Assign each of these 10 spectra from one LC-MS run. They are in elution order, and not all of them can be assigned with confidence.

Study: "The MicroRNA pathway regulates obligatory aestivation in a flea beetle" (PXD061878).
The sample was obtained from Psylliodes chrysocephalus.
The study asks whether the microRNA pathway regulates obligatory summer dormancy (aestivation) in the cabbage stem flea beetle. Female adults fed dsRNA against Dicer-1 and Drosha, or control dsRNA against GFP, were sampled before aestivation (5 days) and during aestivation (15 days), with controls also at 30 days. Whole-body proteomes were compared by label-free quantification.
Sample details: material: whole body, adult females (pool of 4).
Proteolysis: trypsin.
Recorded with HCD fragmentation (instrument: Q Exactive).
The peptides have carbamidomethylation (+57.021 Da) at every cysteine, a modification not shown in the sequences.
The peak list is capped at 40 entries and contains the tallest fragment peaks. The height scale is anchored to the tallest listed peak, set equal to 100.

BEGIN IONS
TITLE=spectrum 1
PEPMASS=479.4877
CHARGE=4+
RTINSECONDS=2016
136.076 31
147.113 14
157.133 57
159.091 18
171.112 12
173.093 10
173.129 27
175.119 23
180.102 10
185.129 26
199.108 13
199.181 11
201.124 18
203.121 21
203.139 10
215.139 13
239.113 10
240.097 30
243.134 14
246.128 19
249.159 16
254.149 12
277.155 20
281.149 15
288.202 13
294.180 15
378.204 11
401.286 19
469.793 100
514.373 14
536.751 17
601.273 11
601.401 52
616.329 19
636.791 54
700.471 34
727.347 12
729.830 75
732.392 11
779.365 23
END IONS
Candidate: ALATVWAEHLSEDCRR isolated at M+1
Est. probability: 0.99
Modifications: only the fixed ones; Elemental formula: C81H128N26O26S; Calculated monoisotopic mass: 1912.9214 Da; Protein match: 60S ribosomal protein L3 (PSYICH_LOCUS1851, A0A9P0CJ05)
Fragment assignments: y1 (175.119); y3++ (246.128); y8++ (536.751); y9++ (601.273); y10++ (636.791); y11++ (729.830); y12++ (779.365); b2 (185.129); a2 (157.133); W immonium (159.091)

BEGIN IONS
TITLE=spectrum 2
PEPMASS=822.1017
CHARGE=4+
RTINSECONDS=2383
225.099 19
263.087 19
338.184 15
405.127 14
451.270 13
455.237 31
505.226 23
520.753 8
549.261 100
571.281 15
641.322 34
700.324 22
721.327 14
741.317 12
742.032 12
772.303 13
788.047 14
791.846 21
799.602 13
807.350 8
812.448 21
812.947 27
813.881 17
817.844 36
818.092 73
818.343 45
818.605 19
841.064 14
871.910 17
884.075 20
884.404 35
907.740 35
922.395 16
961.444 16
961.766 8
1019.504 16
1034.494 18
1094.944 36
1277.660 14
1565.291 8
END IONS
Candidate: CFN(-nh3)CAECHRPLDSVLACDGPDKEVHCR
Est. probability: 0.40
Other candidates: something else - 0.60
Fragment assignments: y4 (571.281); y5 (700.324); y8++ (520.753); y9++ (549.261); y15++ (871.910); y18++ (1034.494); y19+++ (742.032); y21+++ (841.064); y22+++ (884.075); y23+++ (907.740); b3 (405.127); b12++ (772.303); b18++ (1094.944); precursor-NH3++++ (817.844); precursor-NH3++++ 13C (818.092); precursor-NH3++++ 13C2 (818.343); y22+++ 13C (884.404)

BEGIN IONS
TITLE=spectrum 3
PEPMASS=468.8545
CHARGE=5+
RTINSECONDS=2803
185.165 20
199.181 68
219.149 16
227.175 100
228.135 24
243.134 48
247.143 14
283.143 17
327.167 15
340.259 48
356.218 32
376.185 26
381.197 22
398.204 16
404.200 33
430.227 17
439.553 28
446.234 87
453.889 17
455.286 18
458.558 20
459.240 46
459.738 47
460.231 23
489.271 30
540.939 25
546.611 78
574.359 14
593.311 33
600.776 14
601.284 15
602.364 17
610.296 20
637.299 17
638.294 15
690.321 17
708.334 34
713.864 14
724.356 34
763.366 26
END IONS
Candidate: IILDFVPNHTSNKHEWFIK isolated at M+2
Est. probability: 0.85
Other candidates: something else - 0.15
Modifications: none; Elemental formula: C111H164N28O28; Calculated monoisotopic mass: 2337.2270 Da; Protein match: alpha-glucosidase (PSYICH_LOCUS2102, A0A9P0CI95)
Fragment assignments: y6++ (430.227); y11++ (713.864); y13+++ (546.611); b2 (227.175); b3 (340.259); b4 (455.286); a2 (199.181); int LDF (376.185); int ILDF (489.271)

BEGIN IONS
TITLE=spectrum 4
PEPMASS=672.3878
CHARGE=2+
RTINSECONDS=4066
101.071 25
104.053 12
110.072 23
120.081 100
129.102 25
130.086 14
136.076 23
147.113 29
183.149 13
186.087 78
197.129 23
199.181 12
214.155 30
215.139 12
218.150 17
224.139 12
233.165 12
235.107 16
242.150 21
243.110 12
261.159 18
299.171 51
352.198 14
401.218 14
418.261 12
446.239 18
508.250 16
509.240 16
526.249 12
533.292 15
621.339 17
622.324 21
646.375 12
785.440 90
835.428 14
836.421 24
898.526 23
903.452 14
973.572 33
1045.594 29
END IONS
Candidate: QIQPILENLFK isolated at M+1
Est. probability: 0.55
Other candidates: something else - 0.45
Fragment assignments: y1 (147.113); y8 (973.572); b2 (242.150); y1-H2O (129.102); y1-NH3 (130.086); b2-H2O (224.139); b3-H2O (352.198); a1 (101.071); a2 (214.155); F immonium (120.081)

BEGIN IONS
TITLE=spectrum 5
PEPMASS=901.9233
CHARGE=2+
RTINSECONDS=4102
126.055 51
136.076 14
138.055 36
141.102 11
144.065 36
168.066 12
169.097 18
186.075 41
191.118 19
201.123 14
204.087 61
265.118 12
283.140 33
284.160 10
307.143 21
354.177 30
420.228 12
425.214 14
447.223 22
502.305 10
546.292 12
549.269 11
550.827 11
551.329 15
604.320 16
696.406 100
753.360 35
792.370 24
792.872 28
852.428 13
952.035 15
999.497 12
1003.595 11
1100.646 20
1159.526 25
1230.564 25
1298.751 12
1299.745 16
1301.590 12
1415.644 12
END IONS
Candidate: AFPANAACFVGFELCK isolated at M+1
Est. probability: 0.99
Modifications: only the fixed ones; Elemental formula: C82H120N20O22S2; Calculated monoisotopic mass: 1800.8327 Da; Protein match: Congested-like trachea protein (PSYICH_LOCUS4585, A0A9P0GB69)
Fragment assignments: y2 (307.143); y3 (420.228); y4 (549.269); y6 (753.360); y7 (852.428); y8 (999.497); y9 (1159.526); y10 (1230.564); y11 (1301.590); y12 (1415.644); y14++ (792.370); a2 (191.118); int PAN (283.140); int PANA (354.177); int PANAA (425.214); int GFEL (447.223); y14++ 13C (792.872)

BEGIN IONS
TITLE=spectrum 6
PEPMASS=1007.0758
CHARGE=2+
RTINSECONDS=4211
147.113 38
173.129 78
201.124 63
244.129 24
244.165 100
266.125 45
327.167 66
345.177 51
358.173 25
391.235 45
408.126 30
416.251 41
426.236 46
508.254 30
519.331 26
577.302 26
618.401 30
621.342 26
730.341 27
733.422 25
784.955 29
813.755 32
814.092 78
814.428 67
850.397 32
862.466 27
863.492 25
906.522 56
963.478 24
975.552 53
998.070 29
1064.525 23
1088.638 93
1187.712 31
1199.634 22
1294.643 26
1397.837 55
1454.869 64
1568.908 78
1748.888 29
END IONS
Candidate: TVSGVNGPLVILEDVKFPK isolated at M+1
Est. probability: 0.99
Modifications: none; Elemental formula: C93H154N22O27; Calculated monoisotopic mass: 2011.1354 Da; Protein match: Vacuolar proton pump subunit B (PSYICH_LOCUS592, A0A9P0CH32)
Fragment assignments: y1 (147.113); y2 (244.165); y3 (391.235); y4 (519.331); y5 (618.401); y6 (733.422); y7 (862.466); y8 (975.552); y9 (1088.638); y10 (1187.712); y12 (1397.837); y13 (1454.869); y14 (1568.908); y14++ (784.955); y17++ (906.522); b2 (201.124); b4 (345.177); b4-H2O (327.167); b5-H2O (426.236); a2 (173.129); precursor-NH3++ (998.070); int VSG (244.129); int SGVN (358.173)

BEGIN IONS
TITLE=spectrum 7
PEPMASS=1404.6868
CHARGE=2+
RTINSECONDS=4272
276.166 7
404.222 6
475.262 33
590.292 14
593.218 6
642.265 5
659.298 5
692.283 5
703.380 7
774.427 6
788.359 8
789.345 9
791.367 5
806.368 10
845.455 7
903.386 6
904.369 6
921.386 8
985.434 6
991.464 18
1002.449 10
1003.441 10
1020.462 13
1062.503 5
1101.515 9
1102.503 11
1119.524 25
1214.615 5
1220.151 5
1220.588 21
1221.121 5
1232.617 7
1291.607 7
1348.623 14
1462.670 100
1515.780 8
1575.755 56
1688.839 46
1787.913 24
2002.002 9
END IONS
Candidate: SLQTDNFDVVIIGGGATGAGCALDAQTR isolated at M+1
Est. probability: 0.99
Modifications: only the fixed ones; Elemental formula: C117H191N35O43S; Calculated monoisotopic mass: 2806.3556 Da; Protein match: Glycerol-3-phosphate dehydrogenase (PSYICH_LOCUS5953, A0A9P0CNW8)
Fragment assignments: y2 (276.166); y3 (404.222); y4 (475.262); y5 (590.292); y6 (703.380); y9 (991.464); y10 (1062.503); y12 (1220.588); y13 (1291.607); y14 (1348.623); y16 (1462.670); y17 (1575.755); y19 (1787.913); y21 (2002.002); b6 (659.298); b7 (806.368); b8 (921.386); b9 (1020.462); b10 (1119.524); b11 (1232.617); b17 (1688.839); b6-NH3 (642.265); b7-H2O (788.359); b7-NH3 (789.345); b8-H2O (903.386); b8-NH3 (904.369); b9-H2O (1002.449); b9-NH3 (1003.441); b10-H2O (1101.515); b10-NH3 (1102.503); b11-H2O (1214.615)

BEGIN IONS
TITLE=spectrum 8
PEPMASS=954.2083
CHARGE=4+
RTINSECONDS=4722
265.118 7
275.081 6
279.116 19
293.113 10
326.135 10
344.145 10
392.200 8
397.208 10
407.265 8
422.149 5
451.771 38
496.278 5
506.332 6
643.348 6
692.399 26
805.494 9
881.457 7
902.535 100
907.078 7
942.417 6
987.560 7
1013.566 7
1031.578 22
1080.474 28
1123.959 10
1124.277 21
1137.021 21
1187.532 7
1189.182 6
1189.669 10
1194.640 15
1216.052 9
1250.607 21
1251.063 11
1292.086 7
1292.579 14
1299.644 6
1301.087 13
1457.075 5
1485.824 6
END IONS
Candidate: MFIFDKVEGNDSSFHEFEITGSTYEPIGEVFLK isolated at M+1
Est. probability: 0.90
Modifications: none; Elemental formula: C176H254N38O55S; Calculated monoisotopic mass: 3811.7967 Da; Protein match: Calcium-transporting ATPase (PSYICH_LOCUS15424, A0A9P0DBF1)
Fragment assignments: y3 (407.265); y4 (506.332); y6 (692.399); y8 (902.535); y8++ (451.771); y9 (1031.578); y10 (1194.640); b2 (279.116); b3 (392.200); b7 (881.457); b16++ (942.417); b18++ (1080.474); b19++ (1137.021); b20++ (1187.532); b21++ (1216.052); y9-H2O (1013.566); y22-NH3++ (1250.607); b22-NH3++ (1251.063); b23-H2O++ (1301.087); int TY (265.118); int YE (293.113); int EPIG (397.208); int PIGEV (496.278); int PIGEVF (643.348)

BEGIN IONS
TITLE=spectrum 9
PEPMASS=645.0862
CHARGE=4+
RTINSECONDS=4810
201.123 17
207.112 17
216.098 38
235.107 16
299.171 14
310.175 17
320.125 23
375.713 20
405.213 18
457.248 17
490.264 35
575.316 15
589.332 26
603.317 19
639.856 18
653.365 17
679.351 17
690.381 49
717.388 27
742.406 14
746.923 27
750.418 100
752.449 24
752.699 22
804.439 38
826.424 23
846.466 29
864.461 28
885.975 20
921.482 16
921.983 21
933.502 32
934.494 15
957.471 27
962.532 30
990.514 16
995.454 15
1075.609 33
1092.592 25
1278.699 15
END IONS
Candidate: FDGILGMAYDTISVDKVPPVFYK isolated at M+2
Est. probability: 0.99
Modifications: none; Elemental formula: C122H183N25O34S; Calculated monoisotopic mass: 2574.3080 Da; Protein match: Peptidase A1 domain-containing protein (PSYICH_LOCUS2317, A0A9P0CCU8)
Fragment assignments: y2 (310.175); y3 (457.248); y5 (653.365); y6 (750.418); y6++ (375.713); y9 (1092.592); y11 (1278.699); y11++ (639.856); y13++ (746.923); y14++ (804.439); y15++ (885.975); y16++ (921.482); b3 (320.125); b6 (603.317); a2 (235.107); a6 (575.316); y16++ 13C (921.983)

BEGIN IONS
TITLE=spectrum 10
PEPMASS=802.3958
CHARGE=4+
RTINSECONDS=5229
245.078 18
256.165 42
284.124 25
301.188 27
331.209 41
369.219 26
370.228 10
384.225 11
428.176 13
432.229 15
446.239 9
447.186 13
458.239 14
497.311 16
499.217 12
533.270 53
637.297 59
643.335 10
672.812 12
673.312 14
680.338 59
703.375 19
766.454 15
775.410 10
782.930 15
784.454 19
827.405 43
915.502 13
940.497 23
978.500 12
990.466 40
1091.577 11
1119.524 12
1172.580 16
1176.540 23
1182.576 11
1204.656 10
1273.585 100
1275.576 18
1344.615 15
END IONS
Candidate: ALALGASTVMMGSLLAGTSEAPGEYFFSDGVR isolated at M+1
Est. probability: 0.90
Modifications: none; Elemental formula: C141H221N35O46S2; Calculated monoisotopic mass: 3204.5471 Da; Protein match: Inosine-5'-monophosphate dehydrogenase (PSYICH_LOCUS4402, A0A9P0CPT9)
Fragment assignments: y3 (331.209); y4 (446.239); y5 (533.270); y6 (680.338); y7 (827.405); y8 (990.466); y9 (1119.524); y10 (1176.540); y11 (1273.585); y11++ (637.297); y12 (1344.615); y12++ (672.812); b3 (256.165); b6 (497.311); b9 (784.454); b10 (915.502); b9-H2O (766.454); b13-H2O (1172.580); int PGE (284.124); int PGEY (447.186); y12++ 13C (673.312)